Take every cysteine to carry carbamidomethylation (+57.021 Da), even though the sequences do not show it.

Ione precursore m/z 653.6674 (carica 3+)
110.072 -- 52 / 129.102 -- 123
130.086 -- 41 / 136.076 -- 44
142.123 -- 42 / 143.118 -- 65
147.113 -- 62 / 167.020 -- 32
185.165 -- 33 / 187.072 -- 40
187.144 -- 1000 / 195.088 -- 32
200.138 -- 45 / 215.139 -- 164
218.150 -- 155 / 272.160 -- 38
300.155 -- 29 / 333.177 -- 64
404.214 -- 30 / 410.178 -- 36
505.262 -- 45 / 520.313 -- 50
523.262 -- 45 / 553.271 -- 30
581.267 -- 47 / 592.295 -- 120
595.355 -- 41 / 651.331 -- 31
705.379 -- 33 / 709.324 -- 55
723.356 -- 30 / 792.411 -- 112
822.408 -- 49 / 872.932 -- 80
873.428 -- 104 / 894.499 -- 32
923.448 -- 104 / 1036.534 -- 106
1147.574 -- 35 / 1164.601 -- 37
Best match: TLGEISGHQLMSLSTADAK
ID confidence: 99%
Modified residues: none
Monoisotopic mass: 1957.9779 Da
From protein: Phytanoyl-CoA hydroxylase-interacting protein (PHYHIP, Q92561)
Location: 298-316
Protein's organism: Homo sapiens
Peaks accounted for: y1 at 147.113, y2 at 218.150, y3 at 333.177, y4 at 404.214, y5 at 505.262, y6 at 592.295, y7 at 705.379, y8 at 792.411, y11 at 1164.601, y12²⁺ at 651.331, y14²⁺ at 723.356, y17²⁺ at 872.932, b2 at 215.139, b3 at 272.160, b10 at 1036.534, y1-H2O at 129.102, y1-NH3 at 130.086, y2-H2O at 200.138, y11-NH3 at 1147.574, a2 at 187.144, GE internal at 187.072, GH internal at 195.088, LGE internal at 300.155, SGHQ internal at 410.178, imm(H) at 110.072, y17²⁺ M+1 at 873.428

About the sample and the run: The analysed material came from Homo sapiens. Fragmentation technique: HCD.